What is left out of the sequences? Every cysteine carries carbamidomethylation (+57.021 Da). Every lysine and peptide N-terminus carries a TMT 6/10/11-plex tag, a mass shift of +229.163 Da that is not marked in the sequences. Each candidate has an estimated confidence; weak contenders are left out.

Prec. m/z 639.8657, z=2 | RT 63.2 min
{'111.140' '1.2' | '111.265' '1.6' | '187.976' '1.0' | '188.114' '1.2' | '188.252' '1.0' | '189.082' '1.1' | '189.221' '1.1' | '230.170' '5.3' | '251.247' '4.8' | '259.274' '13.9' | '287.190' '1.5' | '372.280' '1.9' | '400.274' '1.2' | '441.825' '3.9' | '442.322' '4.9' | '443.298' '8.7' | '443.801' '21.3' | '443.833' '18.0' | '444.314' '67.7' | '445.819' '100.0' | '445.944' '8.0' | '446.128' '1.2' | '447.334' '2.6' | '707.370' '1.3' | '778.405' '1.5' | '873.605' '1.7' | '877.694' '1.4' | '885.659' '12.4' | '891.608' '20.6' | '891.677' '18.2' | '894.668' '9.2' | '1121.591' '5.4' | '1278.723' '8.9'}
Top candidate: GLTAGGCGK (confidence 90%)
Molecular formula: C48[13C]8H97N13[15N]2O16S
Taxon: Mytilus galloprovincialis
Residues whose order the peaks leave open: G5-K9
Matched peaks:
{'111.140' '1.2' ? | '111.265' '1.6' ? | '187.976' '1.0' ? | '188.114' '1.2' ? | '188.252' '1.0' ? | '189.082' '1.1' ? | '189.221' '1.1' ? | '230.170' '5.3' cleaved tag | '251.247' '4.8' ? | '259.274' '13.9' ? | '287.190' '1.5' b1 | '372.280' '1.9' a2 | '400.274' '1.2' b2 | '441.825' '3.9' ? | '442.322' '4.9' ? | '443.298' '8.7' ? | '443.801' '21.3' ? | '443.833' '18.0' ? | '444.314' '67.7' ? | '445.819' '100.0' ? | '445.944' '8.0' ? | '446.128' '1.2' ? | '447.334' '2.6' ? | '707.370' '1.3' y5 | '778.405' '1.5' y6 | '873.605' '1.7' ? | '877.694' '1.4' ? | '885.659' '12.4' ? | '891.608' '20.6' ? | '891.677' '18.2' ? | '894.668' '9.2' ? | '1121.591' '5.4' ? | '1278.723' '8.9' precursor}

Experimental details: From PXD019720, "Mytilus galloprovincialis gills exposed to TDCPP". The sample under study is from Mytilus galloprovincialis. The sample: run type: fraction series; material: gills; mixed conditions: control, solvent control (acetone) and TDCPP 10 µg/L at 7 and 28 days; extract: high pH reversed-phase peptide fraction; fraction: fraction 6. Digestion of the proteins employed trypsin. These spectra were measured on LTQ Orbitrap Elite.